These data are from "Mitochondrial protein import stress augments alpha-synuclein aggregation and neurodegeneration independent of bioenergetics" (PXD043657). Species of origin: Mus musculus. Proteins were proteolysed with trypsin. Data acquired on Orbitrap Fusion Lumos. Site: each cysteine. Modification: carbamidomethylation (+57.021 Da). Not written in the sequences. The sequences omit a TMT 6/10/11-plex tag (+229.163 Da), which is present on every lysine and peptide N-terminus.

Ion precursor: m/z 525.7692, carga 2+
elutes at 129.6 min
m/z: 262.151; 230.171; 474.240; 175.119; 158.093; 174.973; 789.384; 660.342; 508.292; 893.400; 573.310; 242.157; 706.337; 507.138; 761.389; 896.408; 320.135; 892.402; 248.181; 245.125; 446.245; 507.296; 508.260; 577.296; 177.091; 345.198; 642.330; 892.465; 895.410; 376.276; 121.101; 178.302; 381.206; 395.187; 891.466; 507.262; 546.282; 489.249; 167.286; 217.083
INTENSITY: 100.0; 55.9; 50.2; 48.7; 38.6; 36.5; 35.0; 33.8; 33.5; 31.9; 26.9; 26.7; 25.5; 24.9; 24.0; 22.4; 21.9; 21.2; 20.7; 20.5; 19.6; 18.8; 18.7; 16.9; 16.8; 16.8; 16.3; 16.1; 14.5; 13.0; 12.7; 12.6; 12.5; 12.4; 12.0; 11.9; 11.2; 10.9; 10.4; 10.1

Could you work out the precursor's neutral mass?
1049.524 Da [(m/z − 1.00728) × 2].

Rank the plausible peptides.
DEVSESR - 99%

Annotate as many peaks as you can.
| m/z | ion |
|---|---|
| 158.09 | y1-NH3 |
| 175.12 | y1 |
| 217.08 | SE internal |
| 230.17 | cleaved tag |
| 245.13 | y2-NH3 |
| 262.15 | y2 |
| 345.20 | b1 |
| 446.25 | a2 |
| 474.24 | b2 |
| 573.31 | b3 |
| 577.30 | y5 |
| 642.33 | b4-H2O |
| 660.34 | b4 |
| 706.34 | y6 |
| 761.39 | a5 |
| 789.38 | b5 |

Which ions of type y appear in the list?
y1, y2, y5 and y6.

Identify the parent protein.
Neurofilament light polypeptide (Nefl, P08551), residues 304 to 310.

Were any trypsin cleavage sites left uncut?
None present.